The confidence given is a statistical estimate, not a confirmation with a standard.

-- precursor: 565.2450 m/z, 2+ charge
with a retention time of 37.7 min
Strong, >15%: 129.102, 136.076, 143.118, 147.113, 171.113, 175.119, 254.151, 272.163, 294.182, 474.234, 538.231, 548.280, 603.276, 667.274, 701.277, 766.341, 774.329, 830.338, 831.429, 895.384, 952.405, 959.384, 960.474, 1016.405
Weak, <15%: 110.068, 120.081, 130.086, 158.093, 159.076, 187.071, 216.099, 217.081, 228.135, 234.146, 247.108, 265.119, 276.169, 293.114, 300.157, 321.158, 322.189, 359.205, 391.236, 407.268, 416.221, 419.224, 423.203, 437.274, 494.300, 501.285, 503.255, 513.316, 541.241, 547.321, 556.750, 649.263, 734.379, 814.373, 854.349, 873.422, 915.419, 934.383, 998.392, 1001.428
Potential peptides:
- LGEYEDM(+15.99)TR | confident
PTMs: oxidation on M7; Molecular formula: C46H72N12O19S; Calculated monoisotopic mass: 1128.4757 Da; Precursor mass error: -0.3 ppm; Matched intensity: 57%; Measured neutral mass: 1128.475 Da; Residues whose order the peaks leave open: none
Peak identities:
y1	175.119
y2	276.169
y3	423.203
y4	538.231
y5	667.274
y6	830.338
y7	959.384
y8	1016.405
b2	171.113
b3	300.157
y1-NH3	158.093
y3-CH4SO	359.205
y4-CH4SO	474.234
y5-CH4SO	603.276
y5-H2O	649.263
y6-CH4SO	766.341
y7-CH4SO	895.384
y8-CH4SO	952.405
y8-H2O	998.392
a2	143.118
a3	272.163
imm Y	136.076

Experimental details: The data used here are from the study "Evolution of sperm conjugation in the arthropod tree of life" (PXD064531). Proteolysis was carried out with trypsin. The data come from Orbitrap Fusion Lumos.